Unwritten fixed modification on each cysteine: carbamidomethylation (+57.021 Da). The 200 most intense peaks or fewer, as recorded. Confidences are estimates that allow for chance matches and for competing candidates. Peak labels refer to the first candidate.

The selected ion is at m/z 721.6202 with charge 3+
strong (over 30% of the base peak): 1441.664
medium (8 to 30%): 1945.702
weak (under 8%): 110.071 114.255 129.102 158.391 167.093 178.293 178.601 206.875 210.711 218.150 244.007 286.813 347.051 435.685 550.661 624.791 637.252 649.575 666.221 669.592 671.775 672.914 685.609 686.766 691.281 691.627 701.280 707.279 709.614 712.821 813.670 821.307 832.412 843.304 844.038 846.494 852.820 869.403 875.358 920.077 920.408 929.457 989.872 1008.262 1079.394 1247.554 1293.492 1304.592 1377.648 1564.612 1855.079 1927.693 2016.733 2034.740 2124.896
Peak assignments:
1945.702,b19+
2034.740,y20+
2016.733,b20+
1927.693,b19-H2O+
218.150,y2+
129.102,y1-H2O+
435.685,y9++
1293.492,b12+
821.307,b8+
671.775,y13++
852.820,y16++
843.304,b16-NH3++
1079.394,b10+
167.093,y3++
Hits:
- KGTGDCSDEEVDGKADGADAK plus a calcium ion in place of two protons (+37.947 Da), site not determined (prob. 0.40)

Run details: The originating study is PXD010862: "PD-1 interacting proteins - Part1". Sample organism: Mus musculus. Recorded for this sample: material: CD4+ effector T cells; extract: Strep-Tactin affinity purification of PD-1 complexes. Proteolysis: trypsin. MS used: Orbitrap Fusion Lumos. The software merged each recognised isotope cluster into one peak at charge 1.